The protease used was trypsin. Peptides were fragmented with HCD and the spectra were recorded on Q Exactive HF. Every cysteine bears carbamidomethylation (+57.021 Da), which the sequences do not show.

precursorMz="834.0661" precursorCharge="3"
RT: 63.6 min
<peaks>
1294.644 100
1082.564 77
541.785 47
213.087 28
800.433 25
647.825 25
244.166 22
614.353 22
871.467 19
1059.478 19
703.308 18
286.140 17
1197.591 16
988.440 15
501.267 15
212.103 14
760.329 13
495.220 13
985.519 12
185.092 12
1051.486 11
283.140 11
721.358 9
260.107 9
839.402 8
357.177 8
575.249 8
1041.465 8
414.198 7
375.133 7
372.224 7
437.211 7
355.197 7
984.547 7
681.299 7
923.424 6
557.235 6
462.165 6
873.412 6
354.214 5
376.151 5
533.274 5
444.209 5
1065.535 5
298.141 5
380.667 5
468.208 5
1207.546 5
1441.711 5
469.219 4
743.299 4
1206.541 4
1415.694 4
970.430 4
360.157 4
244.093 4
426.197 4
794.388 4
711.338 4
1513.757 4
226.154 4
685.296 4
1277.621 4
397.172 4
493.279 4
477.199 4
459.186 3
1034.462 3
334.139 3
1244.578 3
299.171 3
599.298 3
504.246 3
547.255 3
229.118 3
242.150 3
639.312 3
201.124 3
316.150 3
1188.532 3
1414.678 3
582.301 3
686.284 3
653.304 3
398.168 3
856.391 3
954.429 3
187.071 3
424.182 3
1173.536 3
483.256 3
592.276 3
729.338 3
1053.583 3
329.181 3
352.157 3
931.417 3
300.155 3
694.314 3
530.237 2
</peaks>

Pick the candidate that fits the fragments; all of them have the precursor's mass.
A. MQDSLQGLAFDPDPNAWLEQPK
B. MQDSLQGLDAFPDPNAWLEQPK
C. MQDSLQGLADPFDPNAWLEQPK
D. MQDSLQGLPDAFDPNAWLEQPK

B, i.e. MQDSLQGLDAFPDPNAWLEQPK. A count of matched b and y ions gives 21 for A, 25 for B, 21 for C and 19 for D.

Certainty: very strong, 99%
Marked peaks:
185.092: int PD-CO
187.071: int DA
201.124: int SL
212.103: int PN
213.087: int PD
226.154: y_2-H2O
229.118: int LD
242.150: int LQ
244.093: int QD
244.166: y_2
260.107: b_2
283.140: int PNA
286.140: int GLD
298.141: int DSL-H2O
299.171: int LQG
300.155: int LDA
316.150: int DSL
329.181: int SLQ
334.139: int DAF
354.214: y_3-H2O
355.197: y_3-NH3
357.177: int GLDA
360.157: int FPD
372.224: y_3
375.133: b_3
398.168: int DPNA
414.198: int QGLD
424.182: int PDPN
444.209: int QDSL
462.165: b_4
469.219: int PNAW
483.256: y_4-H2O
495.220: int PDPNA
501.267: y_4
533.274: y_9-NH3++
541.785: y_9++
547.255: a_5
557.235: b_5-H2O
575.249: b_5
582.301: int PNAWL
599.298: y_10++
614.353: y_5
639.312: y_11-NH3++
647.825: y_11++
681.299: int PDPNAW
685.296: b_6-H2O
686.284: b_6-NH3
703.308: b_6
721.358: y_12++
743.299: b_7-NH3
760.329: b_7
800.433: y_6
856.391: b_8-NH3
871.467: y_7
873.412: b_8
970.430: b_9-H2O
985.519: y_8
988.440: b_9
1041.465: b_10-H2O
1059.478: b_10
1065.535: y_9-NH3
1082.564: y_9
1188.532: b_11-H2O
1197.591: y_10
1206.541: b_11
1207.546: b_11 iso1
1277.621: y_11-NH3
1294.644: y_11
1441.711: y_12